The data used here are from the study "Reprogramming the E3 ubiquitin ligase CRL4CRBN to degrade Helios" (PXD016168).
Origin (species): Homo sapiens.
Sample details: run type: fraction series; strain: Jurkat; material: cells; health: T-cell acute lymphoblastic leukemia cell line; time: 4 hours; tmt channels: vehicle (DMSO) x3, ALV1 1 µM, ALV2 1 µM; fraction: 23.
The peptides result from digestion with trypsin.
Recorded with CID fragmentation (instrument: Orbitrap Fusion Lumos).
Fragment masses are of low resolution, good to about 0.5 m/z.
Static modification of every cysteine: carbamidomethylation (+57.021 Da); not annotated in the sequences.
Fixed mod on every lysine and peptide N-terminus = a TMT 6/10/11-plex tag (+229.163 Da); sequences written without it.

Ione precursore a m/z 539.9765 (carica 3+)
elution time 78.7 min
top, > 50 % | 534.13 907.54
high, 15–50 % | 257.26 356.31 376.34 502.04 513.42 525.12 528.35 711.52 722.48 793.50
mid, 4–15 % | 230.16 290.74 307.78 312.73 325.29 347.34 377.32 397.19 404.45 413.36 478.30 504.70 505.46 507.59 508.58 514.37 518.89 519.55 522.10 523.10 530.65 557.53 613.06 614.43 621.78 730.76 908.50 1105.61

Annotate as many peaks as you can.
y1 (376.34); y2 (513.42); y2^2 (257.26); y3 (614.43); y3^2 (307.78); y4 (711.52); y4^2 (356.31); y5^2 (413.36); b1 (377.32); b2 (478.30); b4 (722.48); b5 (793.50); b5^2 (397.19); b6 (907.54); b8 (1105.61); y5-H2O^2 (404.45); b3-H2O (557.53); b9-H2O^2 or y9-NH3^2 (613.06); b9^2 or y9^2 (621.78); prec-H2O^3 (534.13); y2+i (514.37); b6+i (908.50)

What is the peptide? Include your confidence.
FTPFANPTHK
P(correct): 0.99
Next best: none in contention

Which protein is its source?
SWI/SNF-related matrix-associated actin-dependent regulator of chromatin subfamily A-like protein 1 (SMARCAL1, Q9NZC9), residues 156 to 165.

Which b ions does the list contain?
b1, b2, b4, b5, b6 and b8.

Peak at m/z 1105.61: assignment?
At m/z 1105.61: b8, corresponding to the first 8 residues (FTPFANPT), charge 1+.

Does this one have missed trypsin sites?
No.